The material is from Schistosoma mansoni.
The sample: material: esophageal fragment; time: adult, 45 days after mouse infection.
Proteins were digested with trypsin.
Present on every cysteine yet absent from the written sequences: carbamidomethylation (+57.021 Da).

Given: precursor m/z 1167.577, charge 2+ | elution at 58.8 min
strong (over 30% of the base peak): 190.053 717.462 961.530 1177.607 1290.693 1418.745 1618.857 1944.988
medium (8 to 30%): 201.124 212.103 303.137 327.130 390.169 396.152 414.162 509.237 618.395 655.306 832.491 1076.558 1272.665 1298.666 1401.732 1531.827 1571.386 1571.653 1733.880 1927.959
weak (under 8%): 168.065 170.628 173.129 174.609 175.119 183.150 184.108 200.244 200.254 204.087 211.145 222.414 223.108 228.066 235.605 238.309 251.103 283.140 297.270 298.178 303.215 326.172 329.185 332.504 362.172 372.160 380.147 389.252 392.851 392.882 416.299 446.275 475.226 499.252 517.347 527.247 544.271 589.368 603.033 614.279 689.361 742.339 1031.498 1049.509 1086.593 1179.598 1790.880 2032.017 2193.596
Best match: (+42.01)-M(+15.99)LSPNDSLQLTDEDVTTLRK, probability 99%
Formula: C97H164N26O38S | Calculated mass: 2333.1421 Da | Share of listed intensity explained: 82% | Protein: OCIA domain-containing protein (G4VJT4) | Species: Schistosoma mansoni
Peak labels: 173.129 internal LS-CO, 184.108 internal PN-CO, 190.053 b1, 201.124 internal LS, 212.103 internal PN, 298.178 internal LSP, 303.137 b2, 303.215 y2, 326.172 b3-CH4SO, 327.130 internal PND, 329.185 internal SLQ, 362.172 a3, 372.160 b3-H2O, 390.169 b3, 414.162 internal SPND, 416.299 y3, 517.347 y4, 527.247 internal PNDSL, 618.395 y5, 655.306 internal PNDSLQ, 717.462 y6, 832.491 y7, 961.530 y8, 1076.558 y9, 1177.607 y10, 1272.665 y11-H2O, 1290.693 y11, 1401.732 y12-NH3, 1418.745 y12, 1531.827 y13, 1618.857 y14, 1733.880 y15, 1927.959 y17-NH3, 1944.988 y17, 2032.017 y18